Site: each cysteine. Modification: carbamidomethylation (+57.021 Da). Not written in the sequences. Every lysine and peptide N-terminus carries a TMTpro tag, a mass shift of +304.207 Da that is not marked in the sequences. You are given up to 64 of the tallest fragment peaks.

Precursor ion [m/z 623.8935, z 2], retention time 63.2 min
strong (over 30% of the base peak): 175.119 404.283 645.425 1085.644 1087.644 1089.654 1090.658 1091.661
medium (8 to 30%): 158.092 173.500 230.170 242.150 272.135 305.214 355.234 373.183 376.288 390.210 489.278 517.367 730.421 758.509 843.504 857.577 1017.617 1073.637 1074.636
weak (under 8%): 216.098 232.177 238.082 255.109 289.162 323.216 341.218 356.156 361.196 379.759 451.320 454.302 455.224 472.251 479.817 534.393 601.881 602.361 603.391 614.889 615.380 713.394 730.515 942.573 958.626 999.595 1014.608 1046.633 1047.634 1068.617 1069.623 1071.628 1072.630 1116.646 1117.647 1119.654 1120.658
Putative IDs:
- VLQIVTNR, 0.99
Modified residues: only the fixed ones | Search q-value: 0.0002 | Protein: AP-2 complex subunit alpha (Ap2a1, A0A8I6A4J2) | Location: 500-507 | Precursor neutral mass: 1245.772 Da | Order not shown by the fragments: none
Assignments: 158.092 [y1-NH3] | 175.119 [y1] | 272.135 [y2-NH3] | 289.162 [y2] | 305.214 [whole tag] | 341.218 [int. QIV] | 355.234 [int. LQI] | 373.183 [y3-NH3] | 376.288 [a1] | 390.210 [y3] | 404.283 [b1] | 454.302 [int. LQIV] | 472.251 [y4-NH3] | 489.278 [y4] | 517.367 [b2] | 602.361 [y5] | 614.889 [precursor-H2O++] | 615.380 [precursor-NH3++] | 645.425 [b3] | 713.394 [y6-NH3] | 730.421 [y6] | 730.515 [a4] | 758.509 [b4] | 843.504 [y7] | 857.577 [b5] | 958.626 [b6]

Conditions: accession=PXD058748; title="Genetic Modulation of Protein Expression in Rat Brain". The material is from Rattus norvegicus. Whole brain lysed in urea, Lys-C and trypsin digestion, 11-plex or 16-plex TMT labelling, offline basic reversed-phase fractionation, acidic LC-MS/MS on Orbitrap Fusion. Conditions of this sample: material: whole brain. Proteins were proteolysed with trypsin. How were the spectra acquired? On Orbitrap Fusion, using HCD.